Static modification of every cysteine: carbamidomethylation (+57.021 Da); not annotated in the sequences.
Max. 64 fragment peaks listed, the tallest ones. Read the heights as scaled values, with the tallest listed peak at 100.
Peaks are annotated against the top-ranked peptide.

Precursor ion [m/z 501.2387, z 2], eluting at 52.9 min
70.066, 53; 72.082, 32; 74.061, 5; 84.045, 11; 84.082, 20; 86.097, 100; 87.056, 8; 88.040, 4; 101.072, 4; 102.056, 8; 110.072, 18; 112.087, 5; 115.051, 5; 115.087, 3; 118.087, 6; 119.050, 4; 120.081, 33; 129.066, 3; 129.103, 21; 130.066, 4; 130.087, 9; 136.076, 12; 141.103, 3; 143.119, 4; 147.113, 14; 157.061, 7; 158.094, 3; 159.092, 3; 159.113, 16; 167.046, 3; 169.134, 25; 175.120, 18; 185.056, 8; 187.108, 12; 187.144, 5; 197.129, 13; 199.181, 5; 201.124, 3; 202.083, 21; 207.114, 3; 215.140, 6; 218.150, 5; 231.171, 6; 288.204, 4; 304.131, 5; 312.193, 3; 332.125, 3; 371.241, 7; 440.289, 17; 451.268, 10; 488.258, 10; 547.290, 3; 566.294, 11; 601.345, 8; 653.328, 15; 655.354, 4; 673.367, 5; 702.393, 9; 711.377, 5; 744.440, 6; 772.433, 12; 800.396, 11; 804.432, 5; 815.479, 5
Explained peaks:
- y1 +R, 175.120
- y2 +I, 288.204
- y3 +Y, 451.268
- y4 +D, 566.294
- y5 +S, 653.328
- y6 +F, 800.396
- b2 +SN, 202.083
- y1-NH3, 158.094
- b2-NH3, 185.056
- b3-NH3, 332.125
- imm L/I, 86.097
- imm N, 87.056
- imm D, 88.040
- imm R-NH3, 112.087
- imm F, 120.081
- imm Y, 136.076
Interpretation: SNFSDYIR
Est. probability: 0.99
Modifications: none; Chemical formula: C44H64N12O15; Intensity explained: 38%; Bonds covered: 6 of 7; Observed mass: 1000.463 Da; Specificity: one end was not made by the enzyme; Residues the ladder does not order: S1-N2

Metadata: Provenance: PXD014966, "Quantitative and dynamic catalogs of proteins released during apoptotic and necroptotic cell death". Sample species: Homo sapiens. The study maps proteins released by human myeloid cells undergoing TNF-induced apoptosis or necroptosis using label-free proteomics in time-course experiments. These runs are total proteomes of cells treated with vehicle, a caspase inhibitor, or TNF plus a SMAC mimetic for 1 to 7 hours. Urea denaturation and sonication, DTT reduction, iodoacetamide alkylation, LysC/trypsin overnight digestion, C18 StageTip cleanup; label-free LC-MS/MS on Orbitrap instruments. Experimental condition: time: 7 h; method: label-free. The digesting enzyme was trypsin. The data were collected using HCD fragmentation.